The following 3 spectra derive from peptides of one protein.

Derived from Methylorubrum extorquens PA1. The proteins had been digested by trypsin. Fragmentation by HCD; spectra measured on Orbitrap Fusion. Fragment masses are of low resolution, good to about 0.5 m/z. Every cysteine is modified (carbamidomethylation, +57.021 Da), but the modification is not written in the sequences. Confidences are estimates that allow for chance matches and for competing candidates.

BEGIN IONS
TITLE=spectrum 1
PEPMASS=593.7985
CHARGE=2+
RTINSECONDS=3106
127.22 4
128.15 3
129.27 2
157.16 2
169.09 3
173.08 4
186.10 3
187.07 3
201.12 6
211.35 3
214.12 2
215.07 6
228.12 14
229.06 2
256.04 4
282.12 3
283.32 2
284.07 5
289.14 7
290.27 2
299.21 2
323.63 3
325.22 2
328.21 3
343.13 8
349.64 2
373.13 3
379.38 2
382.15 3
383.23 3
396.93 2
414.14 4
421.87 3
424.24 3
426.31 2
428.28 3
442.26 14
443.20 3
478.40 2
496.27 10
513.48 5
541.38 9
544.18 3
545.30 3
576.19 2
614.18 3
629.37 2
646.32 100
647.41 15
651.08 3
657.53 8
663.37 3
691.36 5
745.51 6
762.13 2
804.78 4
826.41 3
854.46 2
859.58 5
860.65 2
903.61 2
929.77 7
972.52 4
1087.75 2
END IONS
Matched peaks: 289.14 -> y3, 646.32 -> y6, 745.51 -> y7, 859.58 -> y8, 972.52 -> y9, 328.21 -> b3, 442.26 -> b4, 541.38 -> b5, 157.16 -> y1-18, 214.12 -> y2-18, 629.37 -> y6-17, 424.24 -> b4-18, 443.20 -> b4 isotope, 647.41 -> y6 isotope, 860.65 -> y8 isotope
Putative IDs:
#1 VDLNVPMEGGR (confidence 99%)

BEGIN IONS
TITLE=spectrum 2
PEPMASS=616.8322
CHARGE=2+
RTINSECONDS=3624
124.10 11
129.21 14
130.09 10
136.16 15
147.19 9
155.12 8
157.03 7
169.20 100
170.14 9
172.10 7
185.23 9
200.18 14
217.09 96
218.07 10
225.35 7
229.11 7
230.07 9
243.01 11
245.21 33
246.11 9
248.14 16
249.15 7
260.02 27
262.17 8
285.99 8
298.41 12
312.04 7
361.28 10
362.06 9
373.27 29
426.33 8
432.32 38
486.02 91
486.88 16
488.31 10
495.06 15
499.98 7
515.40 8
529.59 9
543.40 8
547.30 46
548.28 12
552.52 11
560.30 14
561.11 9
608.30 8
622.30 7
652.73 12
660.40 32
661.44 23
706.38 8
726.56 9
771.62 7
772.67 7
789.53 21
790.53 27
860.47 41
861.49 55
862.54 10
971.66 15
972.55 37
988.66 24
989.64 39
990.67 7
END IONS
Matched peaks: 147.19 -> y1, 248.14 -> y2, 361.28 -> y3, 432.32 -> y4, 547.30 -> y5, 660.40 -> y6, 789.53 -> y7, 860.47 -> y8, 988.66 -> y9, 495.06 -> y9^2, 560.30 -> y10^2, 245.21 -> b2, 373.27 -> b3, 129.21 -> y1-18, 426.33 -> b4-18, 217.09 -> a2, 548.28 -> y5 isotope
Putative IDs:
#1 LMQAELDALTK (confidence 99%)

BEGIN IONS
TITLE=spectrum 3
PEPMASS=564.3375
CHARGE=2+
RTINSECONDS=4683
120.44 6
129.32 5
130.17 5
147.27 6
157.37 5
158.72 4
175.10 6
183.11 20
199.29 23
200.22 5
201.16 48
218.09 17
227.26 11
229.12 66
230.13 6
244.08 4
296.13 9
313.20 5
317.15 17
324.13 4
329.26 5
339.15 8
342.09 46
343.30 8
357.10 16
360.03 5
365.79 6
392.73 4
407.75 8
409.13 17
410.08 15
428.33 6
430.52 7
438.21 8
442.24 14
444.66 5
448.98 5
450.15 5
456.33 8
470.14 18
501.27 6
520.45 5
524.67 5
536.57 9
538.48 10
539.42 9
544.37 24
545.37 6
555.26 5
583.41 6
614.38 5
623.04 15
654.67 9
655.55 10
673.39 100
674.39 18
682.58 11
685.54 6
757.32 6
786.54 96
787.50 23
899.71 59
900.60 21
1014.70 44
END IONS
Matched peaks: 147.27 -> y1, 218.09 -> y2, 317.15 -> y3, 544.37 -> y5, 673.39 -> y6, 786.54 -> y7, 899.71 -> y8, 1014.70 -> y9, 229.12 -> b2, 342.09 -> b3, 130.17 -> y1-17, 324.13 -> b3-18, 201.16 -> a2, 545.37 -> y5 isotope, 674.39 -> y6 isotope, 787.50 -> y7 isotope, 900.60 -> y8 isotope
Putative IDs:
#1 IDLLENLVAK (confidence 99%)

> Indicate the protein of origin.
Phosphoglycerate kinase (pgk, A9W5A7).

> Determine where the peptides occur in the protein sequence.
VDLNVPMEGGR (22-32), LMQAELDALTK (172-182), IDLLENLVAK (204-213).

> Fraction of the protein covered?
32 of 400 amino acid residues (8%).